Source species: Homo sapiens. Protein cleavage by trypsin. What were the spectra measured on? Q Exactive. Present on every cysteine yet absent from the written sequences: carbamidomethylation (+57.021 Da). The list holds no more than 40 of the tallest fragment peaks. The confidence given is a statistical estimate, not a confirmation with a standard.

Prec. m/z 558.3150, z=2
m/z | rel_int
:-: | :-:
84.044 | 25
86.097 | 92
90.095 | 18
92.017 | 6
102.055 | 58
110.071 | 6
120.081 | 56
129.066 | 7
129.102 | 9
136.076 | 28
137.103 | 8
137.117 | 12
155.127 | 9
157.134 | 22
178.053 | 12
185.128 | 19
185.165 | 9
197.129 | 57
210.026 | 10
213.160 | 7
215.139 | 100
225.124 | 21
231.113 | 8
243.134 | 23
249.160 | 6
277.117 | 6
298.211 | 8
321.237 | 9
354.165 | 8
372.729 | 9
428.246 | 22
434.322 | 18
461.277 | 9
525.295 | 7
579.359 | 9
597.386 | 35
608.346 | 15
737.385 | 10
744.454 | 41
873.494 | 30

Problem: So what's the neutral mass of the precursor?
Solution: 1114.615 Da, from (m/z − 1.00728) × 2.

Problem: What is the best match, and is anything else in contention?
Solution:
* ELEFYLR(+10)K(+8) (prob. 99%)

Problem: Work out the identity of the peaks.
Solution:
84.044,E-H2O immonium
86.097,L/I immonium
102.055,a1
120.081,F immonium
136.076,Y immonium
137.117,y1-H2O
155.127,y1
215.139,a2
225.124,b2-H2O
243.134,b2
277.117,int EF
321.237,y2
354.165,b3-H2O
372.729,y5++
428.246,y6-H2O++
434.322,y3
597.386,y4
744.454,y5
873.494,y6

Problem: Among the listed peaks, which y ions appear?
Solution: y1, y2, y3, y4, y5 and y6.